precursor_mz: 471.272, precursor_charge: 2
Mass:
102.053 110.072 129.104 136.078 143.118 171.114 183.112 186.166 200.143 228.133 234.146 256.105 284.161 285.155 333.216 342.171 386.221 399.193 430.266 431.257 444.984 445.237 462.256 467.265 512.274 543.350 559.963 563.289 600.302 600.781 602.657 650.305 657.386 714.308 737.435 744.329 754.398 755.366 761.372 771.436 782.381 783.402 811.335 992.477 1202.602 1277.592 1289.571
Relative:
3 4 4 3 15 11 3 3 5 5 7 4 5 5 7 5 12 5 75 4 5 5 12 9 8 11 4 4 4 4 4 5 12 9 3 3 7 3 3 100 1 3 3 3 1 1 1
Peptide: GINNIPVSK, 0.99
Chemical formula: C41H72N12O13; Bonds covered: 6 of 8; Precursor neutral mass: 940.529 Da
Peak labels: y1-H2O (129.104), a2 (143.118), b2 (171.114), int IN (228.133), y2 (234.146), int PVS (284.161), b3 (285.155), y3 (333.216), y7 2+ (386.221), b4 (399.193), y4 (430.266), b5 (512.274), y5 (543.350), y6 (657.386), y7-NH3 (754.398), y7 (771.436)

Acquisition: Biological source: Sus scrofa domesticus. Conditions of this sample: material: spermatozoa. Protein cleavage by trypsin. The measurements were made on TripleTOF 5600.